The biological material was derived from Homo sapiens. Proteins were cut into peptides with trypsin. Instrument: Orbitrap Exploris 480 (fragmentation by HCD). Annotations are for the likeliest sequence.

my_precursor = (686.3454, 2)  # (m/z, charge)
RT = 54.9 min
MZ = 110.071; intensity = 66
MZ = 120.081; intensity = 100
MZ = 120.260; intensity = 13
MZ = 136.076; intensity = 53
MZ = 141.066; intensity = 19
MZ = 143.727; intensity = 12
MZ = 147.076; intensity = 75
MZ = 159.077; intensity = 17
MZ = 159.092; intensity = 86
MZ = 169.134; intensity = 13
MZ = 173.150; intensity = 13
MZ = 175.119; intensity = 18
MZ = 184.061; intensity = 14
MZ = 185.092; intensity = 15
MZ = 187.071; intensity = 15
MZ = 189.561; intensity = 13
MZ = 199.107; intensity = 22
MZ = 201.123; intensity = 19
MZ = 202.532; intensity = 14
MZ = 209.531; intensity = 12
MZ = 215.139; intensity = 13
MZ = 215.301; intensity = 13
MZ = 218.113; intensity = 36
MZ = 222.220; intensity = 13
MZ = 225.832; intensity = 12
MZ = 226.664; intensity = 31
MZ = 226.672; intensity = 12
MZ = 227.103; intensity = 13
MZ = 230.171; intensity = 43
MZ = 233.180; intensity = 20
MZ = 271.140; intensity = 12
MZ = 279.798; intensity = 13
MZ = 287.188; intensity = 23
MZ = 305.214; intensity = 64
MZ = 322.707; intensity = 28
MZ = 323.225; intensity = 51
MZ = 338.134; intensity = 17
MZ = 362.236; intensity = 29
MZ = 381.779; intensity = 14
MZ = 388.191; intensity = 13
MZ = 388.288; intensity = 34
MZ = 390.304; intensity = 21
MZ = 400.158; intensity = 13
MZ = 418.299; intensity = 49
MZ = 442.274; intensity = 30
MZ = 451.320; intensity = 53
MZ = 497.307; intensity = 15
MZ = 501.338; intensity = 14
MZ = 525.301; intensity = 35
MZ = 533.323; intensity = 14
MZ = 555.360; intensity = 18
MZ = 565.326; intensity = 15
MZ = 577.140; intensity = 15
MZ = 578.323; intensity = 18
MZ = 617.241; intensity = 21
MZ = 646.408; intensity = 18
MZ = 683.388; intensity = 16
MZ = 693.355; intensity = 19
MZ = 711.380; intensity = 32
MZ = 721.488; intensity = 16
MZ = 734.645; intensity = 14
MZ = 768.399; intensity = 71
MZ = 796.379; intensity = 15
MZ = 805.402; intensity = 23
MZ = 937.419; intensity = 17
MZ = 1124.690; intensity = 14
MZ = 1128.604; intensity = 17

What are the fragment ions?
147.08: y1, 218.11: y2, 362.24: b1, 525.30: b2, 711.38: b3, 768.40: b4, 497.31: a2, 683.39: a3, 136.08: Y immonium, 159.09: W immonium, 305.21: tag ion

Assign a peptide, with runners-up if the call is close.
[TMTpro]-GYWGLDASAQ (confidence 98%)

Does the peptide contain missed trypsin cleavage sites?
No.